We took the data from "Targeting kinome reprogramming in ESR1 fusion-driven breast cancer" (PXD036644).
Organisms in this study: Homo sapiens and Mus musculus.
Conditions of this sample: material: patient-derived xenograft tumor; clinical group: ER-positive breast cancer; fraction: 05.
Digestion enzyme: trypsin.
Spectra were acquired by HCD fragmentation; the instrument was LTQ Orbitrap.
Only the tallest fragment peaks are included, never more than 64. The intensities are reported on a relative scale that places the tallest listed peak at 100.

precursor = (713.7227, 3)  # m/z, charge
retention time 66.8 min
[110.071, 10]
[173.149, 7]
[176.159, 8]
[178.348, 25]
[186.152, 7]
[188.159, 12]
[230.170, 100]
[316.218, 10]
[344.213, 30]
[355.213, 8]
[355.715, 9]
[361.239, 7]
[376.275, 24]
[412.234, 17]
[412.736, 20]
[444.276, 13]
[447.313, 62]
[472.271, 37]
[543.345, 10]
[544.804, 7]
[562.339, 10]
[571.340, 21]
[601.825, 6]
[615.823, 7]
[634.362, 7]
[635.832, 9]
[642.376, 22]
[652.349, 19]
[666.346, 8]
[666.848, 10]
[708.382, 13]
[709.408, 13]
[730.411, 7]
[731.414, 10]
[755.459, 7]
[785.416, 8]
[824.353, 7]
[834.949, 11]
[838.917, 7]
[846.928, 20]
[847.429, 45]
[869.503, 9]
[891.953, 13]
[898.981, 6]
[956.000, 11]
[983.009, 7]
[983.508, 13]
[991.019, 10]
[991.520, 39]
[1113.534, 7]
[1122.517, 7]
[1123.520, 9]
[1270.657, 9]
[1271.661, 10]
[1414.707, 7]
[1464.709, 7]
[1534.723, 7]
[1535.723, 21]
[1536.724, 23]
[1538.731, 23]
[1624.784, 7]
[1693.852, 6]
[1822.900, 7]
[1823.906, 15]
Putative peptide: not identified